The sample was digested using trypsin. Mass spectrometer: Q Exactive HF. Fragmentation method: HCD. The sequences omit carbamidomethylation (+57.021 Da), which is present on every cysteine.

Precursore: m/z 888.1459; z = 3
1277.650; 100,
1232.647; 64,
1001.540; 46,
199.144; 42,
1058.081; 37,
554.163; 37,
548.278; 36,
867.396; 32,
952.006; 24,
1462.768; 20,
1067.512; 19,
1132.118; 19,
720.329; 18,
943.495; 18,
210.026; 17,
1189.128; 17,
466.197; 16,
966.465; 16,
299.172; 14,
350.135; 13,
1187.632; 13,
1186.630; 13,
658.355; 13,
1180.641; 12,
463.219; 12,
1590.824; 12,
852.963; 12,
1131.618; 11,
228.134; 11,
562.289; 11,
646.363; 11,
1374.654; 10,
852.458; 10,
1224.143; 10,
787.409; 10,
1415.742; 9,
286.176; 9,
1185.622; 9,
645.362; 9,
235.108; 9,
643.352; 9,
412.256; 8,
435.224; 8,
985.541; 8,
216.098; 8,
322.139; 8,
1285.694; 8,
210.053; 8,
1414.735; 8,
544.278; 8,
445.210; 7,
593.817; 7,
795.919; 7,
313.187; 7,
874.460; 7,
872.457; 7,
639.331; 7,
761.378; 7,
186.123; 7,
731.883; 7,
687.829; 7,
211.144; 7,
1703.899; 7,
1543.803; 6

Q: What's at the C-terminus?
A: It is arginine (R).

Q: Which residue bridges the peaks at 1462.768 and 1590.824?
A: The observed gap, 128.056, agrees with the residue mass of glutamine (Q), 128.059.

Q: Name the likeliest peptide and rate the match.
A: VVSN(deam)FIVQALQGKPLTVFGDGSQTR, 0.98

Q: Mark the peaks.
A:
mz,ion
186.123,internal GK
199.144,b2
211.144,internal PL
216.098,internal SQ
228.134,internal VQ
286.176,b3
299.172,internal VQA
313.187,internal QAL
350.135,internal SN(deam)F
412.256,internal IVQA
463.219,internal SN(deam)FI
639.331,y12^2
720.329,y7
731.883,y14^2
787.409,y15-NH3^2
795.919,y15^2
852.458,y16^2
852.963,y16^2 isotope
867.396,y8
943.495,y18-NH3^2
952.006,y18^2
966.465,y9
1001.540,y19^2
1058.081,b20^2
1067.512,y10
1131.618,y21^2
1132.118,y21^2 isotope
1185.622,b23-NH3^2
1189.128,y22^2
1224.143,y23-NH3^2
1232.647,y23^2
1277.650,y12
1462.768,y14
1590.824,y15
1703.899,y16